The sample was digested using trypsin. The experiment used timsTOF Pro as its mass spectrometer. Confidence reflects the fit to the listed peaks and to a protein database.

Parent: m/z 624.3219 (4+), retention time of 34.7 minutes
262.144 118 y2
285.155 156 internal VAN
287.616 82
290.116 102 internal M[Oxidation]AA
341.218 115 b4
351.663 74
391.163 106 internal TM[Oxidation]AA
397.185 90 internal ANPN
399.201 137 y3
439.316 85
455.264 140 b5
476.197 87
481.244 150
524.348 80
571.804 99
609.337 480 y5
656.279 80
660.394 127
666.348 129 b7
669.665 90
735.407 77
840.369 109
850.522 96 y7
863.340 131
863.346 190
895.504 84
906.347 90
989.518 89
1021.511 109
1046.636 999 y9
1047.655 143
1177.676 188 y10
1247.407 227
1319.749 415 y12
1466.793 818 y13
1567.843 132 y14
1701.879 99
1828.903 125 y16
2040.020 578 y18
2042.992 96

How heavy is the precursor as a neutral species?
2493.258 Da; that is (m/z − 1.00728) times 4.

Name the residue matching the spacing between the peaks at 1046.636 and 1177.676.
The gap is 131.040, which matches methionine (M), residue mass 131.040.

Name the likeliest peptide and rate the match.
GIVANPNC[Carbamidomethyl]TTM[Oxidation]AAMPVLKPLHDK (very likely, 90%) / GIVANPNC[Carbamidomethyl]TTMAAM[Oxidation]PVLKPLHDK (long shot, 5%)
The doubt is over which residue is modified.

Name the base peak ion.
m/z 1046.636: y9, the last 9 residues (PVLKPLHDK), charge 1+.

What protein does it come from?
Aspartate-semialdehyde dehydrogenase (asd, A0A0H3CDS9), residues 130 to 152.